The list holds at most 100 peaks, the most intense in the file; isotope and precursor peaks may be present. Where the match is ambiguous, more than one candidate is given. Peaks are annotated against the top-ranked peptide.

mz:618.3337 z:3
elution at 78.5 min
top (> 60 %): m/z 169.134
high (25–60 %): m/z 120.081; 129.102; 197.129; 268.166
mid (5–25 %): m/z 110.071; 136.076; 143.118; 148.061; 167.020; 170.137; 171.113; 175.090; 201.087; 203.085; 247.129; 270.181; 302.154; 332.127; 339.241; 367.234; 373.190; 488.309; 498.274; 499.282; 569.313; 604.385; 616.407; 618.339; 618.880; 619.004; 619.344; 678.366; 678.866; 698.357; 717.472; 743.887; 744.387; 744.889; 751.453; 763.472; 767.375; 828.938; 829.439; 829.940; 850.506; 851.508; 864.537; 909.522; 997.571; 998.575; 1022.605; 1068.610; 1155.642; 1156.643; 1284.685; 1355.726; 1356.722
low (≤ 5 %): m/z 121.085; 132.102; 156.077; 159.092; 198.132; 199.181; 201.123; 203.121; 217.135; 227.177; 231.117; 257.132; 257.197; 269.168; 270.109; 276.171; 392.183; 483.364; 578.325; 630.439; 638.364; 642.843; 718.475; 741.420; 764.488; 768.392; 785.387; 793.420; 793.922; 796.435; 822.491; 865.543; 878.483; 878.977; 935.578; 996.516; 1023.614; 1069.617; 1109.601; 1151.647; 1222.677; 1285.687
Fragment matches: 169.134: a2 | 197.129: b2 | 120.081: imm F | 268.166: b3 | 171.113: int(VA) | 143.118: int(VA-CO) | 829.439: y15^2 isotope | 850.506: y7 | 618.339: precursor^3 | 997.571: y8 | 744.387: y13^2 isotope | 367.234: b4 | 828.938: y15^2 | 743.887: y13^2 | 302.154: int(AVM) | 1155.642: y10 | 170.137: a2 isotope | 488.309: y4 | 678.366: y12^2 | 998.575: y8 isotope | 616.407: y5 | 1156.643: y10 isotope | 763.472: y6 | 498.274: b5 | 1355.726: y12 | 247.129: y2 | 339.241: a4 | 203.085: int(MA) | 569.313: b6 | 678.866: y12^2 isotope | 744.889: y13^2 2nd isotope | 373.190: int(AVMA) | 851.508: y7 isotope | 829.940: y15^2 2nd isotope | 175.090: int(MA-CO) | 332.127: int(MAE) | 1284.685: y11 | 1068.610: y9 | 201.087: int(AE) | 1356.722: y12 isotope | 270.181: int(VAV) | 767.375: b8-H2O | 698.357: b7 | 269.168: b3 isotope | 793.420: y14^2 | 199.181: int(LL-CO) | 1285.687: y11 isotope | 793.922: y14^2 isotope | 276.171: int(FK) | 203.121: int(VM-CO) | 1069.617: y9 isotope | 231.117: int(VM) | 227.177: int(LL) | 198.132: b2 isotope | 483.364: int(KKLL) | 121.085: imm F isotope | 785.387: b8 | 257.197: int(KK) | 578.325: y10^2 | 642.843: y11^2
Best match: PVAVMAESAFSFKKLLD - very strong, 99%
Formula: C86H137N19O24S
Explained intensity: 72%
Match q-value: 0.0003
Organism: Homo sapiens
Neutral mass: 1851.979 Da

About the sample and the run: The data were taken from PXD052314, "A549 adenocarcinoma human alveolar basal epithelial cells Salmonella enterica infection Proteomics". Species listed for the study: Escherichia coli and Homo sapiens. Recorded for this sample: strain: A549; material: cells. Was there a digestion step? No, the peptides were measured without protease treatment. Which instrument and fragmentation? Orbitrap Exploris 480 and HCD.